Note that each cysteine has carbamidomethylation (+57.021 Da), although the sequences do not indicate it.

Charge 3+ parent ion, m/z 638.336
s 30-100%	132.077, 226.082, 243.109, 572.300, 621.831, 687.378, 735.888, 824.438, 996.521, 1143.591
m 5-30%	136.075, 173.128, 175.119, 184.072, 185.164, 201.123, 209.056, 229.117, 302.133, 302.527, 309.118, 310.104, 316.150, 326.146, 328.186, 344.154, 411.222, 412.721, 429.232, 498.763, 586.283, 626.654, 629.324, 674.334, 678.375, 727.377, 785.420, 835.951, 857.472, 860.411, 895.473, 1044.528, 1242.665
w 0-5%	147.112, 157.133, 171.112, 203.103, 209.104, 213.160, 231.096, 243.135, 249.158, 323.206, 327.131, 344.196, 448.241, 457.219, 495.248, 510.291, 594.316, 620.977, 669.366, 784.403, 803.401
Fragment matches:
  175.12 y(1)+ +R
  687.38 y(6)+
  344.20 y(6)++
  824.44 y(7)+ +H
  412.72 y(7)++
  895.47 y(8)+ +A
  448.24 y(8)++
  996.52 y(9)+ +T
  498.76 y(9)++
  1143.59 y(10)+ +F
  572.30 y(10)++
  1242.67 y(11)+ +V
  621.83 y(11)++
  678.38 y(12)++ +L
  735.89 y(13)++ +D
  785.42 y(14)++ +V
  835.95 y(15)++ +T
  243.11 b(2)+ +NQ
  344.15 b(3)+ +T
  669.37 y(6)-H2O+
  727.38 y(13)-NH3++
  226.08 b(2)-NH3+
  326.15 b(3)-H2O+
  327.13 b(3)-NH3+
  173.13 internal TV-CO
  185.16 internal LV-CO
  201.12 internal TV
  209.10 internal AH
  213.16 internal LV
  229.12 internal DL
  316.15 internal TVD
  328.19 internal VDL
  429.23 internal TVDL
  457.22 internal FTAH
Likeliest peptide: NQTVDLVFTAHPTQSVR
Estimated probability: 99%
Calculated mass: 1911.9803 Da
Bond coverage: 11 of 16
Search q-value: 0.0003
Stretches of unproven order: N1-Q2, P12-V16

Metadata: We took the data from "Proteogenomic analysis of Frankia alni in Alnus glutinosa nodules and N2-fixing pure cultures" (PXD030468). Sample details: organism: Frankia alni; strain: ACN14a. Proteins were subjected to digestion with trypsin. Instrument used: Q Exactive HF.